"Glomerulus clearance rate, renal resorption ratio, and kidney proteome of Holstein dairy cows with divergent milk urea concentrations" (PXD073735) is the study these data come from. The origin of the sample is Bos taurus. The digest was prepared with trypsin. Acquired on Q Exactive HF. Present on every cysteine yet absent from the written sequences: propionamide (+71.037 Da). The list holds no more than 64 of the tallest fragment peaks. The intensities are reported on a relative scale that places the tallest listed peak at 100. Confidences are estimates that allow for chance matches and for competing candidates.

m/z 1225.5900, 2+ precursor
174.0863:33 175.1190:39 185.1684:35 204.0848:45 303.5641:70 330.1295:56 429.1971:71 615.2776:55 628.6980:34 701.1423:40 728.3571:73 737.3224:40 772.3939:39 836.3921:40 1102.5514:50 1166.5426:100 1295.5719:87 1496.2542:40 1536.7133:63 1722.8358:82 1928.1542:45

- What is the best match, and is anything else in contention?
  DVDVWLWQLEGSSVVTM[Oxidation]EGQR
Confidence: high, 99%

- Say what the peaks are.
  1166.5426: y11+, 1295.5719: y12+, 1722.8358: y15+, 728.3571: b6+, 429.1971: b4+, 1536.7133: y14+, 330.1295: b3+, 615.2776: b5+, 1102.5514: y11-CH4SO+, 836.3921: y7+, 737.3224: y6+, 772.3939: y7-CH4SO+, 175.1190: y1+

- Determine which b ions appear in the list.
  b3, b4, b5 and b6.

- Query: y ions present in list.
  y1, y6, y7, y11, y12, y14 and y15.